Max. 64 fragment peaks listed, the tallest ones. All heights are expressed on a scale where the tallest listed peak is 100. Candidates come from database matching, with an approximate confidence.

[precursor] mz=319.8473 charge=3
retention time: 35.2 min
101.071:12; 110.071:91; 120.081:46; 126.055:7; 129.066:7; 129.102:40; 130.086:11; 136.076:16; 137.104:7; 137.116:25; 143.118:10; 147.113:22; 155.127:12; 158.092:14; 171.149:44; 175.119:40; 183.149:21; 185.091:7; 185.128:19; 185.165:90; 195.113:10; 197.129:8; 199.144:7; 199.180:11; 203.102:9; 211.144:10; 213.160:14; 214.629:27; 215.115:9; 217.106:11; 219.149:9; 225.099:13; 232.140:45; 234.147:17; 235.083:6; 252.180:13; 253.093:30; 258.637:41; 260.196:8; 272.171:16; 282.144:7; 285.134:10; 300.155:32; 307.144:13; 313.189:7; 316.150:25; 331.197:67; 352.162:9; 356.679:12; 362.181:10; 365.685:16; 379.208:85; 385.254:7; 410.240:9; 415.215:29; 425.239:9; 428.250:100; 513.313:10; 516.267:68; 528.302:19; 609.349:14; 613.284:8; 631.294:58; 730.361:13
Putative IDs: {"KVVDHFGR": "near certain, 99%"}
PTMs: none; Elemental formula: C43H68N14O11; From protein: 15-hydroxyprostaglandin dehydrogenase [NAD(+)] (HPGD, P15428); Location: 77-84; Protein's organism: Homo sapiens; Measured neutral mass: 956.520 Da
Explained peaks: 110.071 Imm-H, 120.081 Imm-F, 158.092 y1-NH3, 171.149 int(VV-CO), 175.119 y1, 199.144 int(VV), 211.144 b2-NH3, 215.115 y2-NH3, 225.099 int(DH-CO), 232.140 y2, 253.093 int(DH), 258.637 y4++, 285.134 int(HF), 307.144 y5-H2O++, 316.150 y5++, 352.162 int(VDH), 356.679 y6-H2O++, 362.181 y3-NH3, 365.685 y6++, 379.208 y3, 415.215 y7++, 425.239 b4-NH3, 516.267 y4, 613.284 y5-H2O, 631.294 y5, 730.361 y6

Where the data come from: The sample material stems from Homo sapiens. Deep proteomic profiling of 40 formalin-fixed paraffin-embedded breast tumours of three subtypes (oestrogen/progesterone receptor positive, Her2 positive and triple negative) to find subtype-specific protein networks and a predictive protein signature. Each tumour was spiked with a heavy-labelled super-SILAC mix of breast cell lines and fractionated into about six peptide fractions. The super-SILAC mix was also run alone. Experimental condition: material: breast tumour tissue (FFPE) spiked with super-SILAC mix. Proteins were cut into peptides with trypsin. Which fragmentation method? HCD.